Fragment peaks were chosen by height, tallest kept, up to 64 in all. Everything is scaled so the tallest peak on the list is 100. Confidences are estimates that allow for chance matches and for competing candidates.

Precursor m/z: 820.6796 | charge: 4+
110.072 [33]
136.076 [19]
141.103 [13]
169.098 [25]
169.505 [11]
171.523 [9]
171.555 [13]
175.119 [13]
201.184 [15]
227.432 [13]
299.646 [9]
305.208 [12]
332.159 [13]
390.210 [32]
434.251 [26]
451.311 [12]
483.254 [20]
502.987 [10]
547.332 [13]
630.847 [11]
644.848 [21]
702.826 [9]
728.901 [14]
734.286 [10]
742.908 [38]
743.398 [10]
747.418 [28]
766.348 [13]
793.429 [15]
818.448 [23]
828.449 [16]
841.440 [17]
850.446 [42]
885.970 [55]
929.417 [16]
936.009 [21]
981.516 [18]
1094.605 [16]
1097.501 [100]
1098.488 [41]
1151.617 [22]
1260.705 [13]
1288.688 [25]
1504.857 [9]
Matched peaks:
y1	175.119
y3	390.210
y6	766.348
y7	929.417
y9	1097.501
b1	434.251
b2	547.332
b4	747.418
b5	818.448
b6	981.516
b7	1094.605
b8	1151.617
b9	1288.688
b9^2+	644.848
b11^2+	742.908
b12^2+	793.429
b13^2+	850.446
b14^2+	885.970
b13-18^2+	841.440
PA-28 internal	141.103
PA internal	169.098
PAY internal	332.159
PVTNA internal	483.254
Imm-H	110.072
Imm-Y	136.076
Candidate peptides:
1. (+304.21)-EIAEAYLGHPVTNAVITVPAYFNDSQR 0.99
PTMs: an iTRAQ 8-plex tag on the N-terminus
Elemental formula: C141[13C]7H227N38[15N]O45
Share of listed intensity explained: 72%
Backbone bonds with an ion: 17 of 26
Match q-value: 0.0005

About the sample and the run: Sample species: Capra hircus. Recorded for this sample: strain: Anhui white goat; material: ovary; itraq mix: prepubertal and pubertal ovaries. The peptides result from digestion with trypsin. Which instrument? Q Exactive HF.